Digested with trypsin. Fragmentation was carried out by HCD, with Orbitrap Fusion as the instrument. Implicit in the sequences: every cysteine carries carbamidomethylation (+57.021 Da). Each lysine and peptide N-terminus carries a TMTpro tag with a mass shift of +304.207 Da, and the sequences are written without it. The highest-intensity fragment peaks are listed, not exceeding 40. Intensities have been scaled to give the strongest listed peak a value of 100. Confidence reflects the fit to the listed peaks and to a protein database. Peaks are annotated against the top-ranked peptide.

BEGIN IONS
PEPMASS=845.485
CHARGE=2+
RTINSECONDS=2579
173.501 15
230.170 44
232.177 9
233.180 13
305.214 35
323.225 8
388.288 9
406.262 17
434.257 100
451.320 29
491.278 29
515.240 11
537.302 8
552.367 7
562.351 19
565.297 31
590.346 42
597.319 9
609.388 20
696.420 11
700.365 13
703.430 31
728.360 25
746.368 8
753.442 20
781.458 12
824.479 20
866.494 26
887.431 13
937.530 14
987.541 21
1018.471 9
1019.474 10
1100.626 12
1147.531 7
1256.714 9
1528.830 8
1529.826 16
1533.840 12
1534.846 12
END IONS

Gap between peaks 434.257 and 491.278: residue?
The gap amounts to 57.021; the matching residue is glycine (G) at residue mass 57.021.

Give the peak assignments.
| m/z | ion |
|---|---|
| 451.32 | y1 +K |
| 552.37 | y2 +T |
| 609.39 | y3 +G |
| 696.42 | y4 +S |
| 753.44 | y5 +G |
| 824.48 | y6 +A |
| 987.54 | y7 +Y |
| 1100.63 | y8 +L |
| 1256.71 | y10 +GV |
| 434.26 | b1 +E |
| 491.28 | b2 +G |
| 590.35 | b3 +V |
| 703.43 | b4 +L |
| 866.49 | b5 +Y |
| 937.53 | b6 +A |
| 406.26 | a1 |
| 562.35 | a3 |
| 305.21 | whole tag |

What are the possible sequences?
EGVLYAGSGTK (almost certain, 99%)

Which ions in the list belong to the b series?
b1, b2, b3, b4, b5 and b6.

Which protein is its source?
DNA-binding protein SMUBP-2 (Ighmbp2, Q9EQN5), residues 940 to 950.

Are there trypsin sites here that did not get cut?
No site was missed.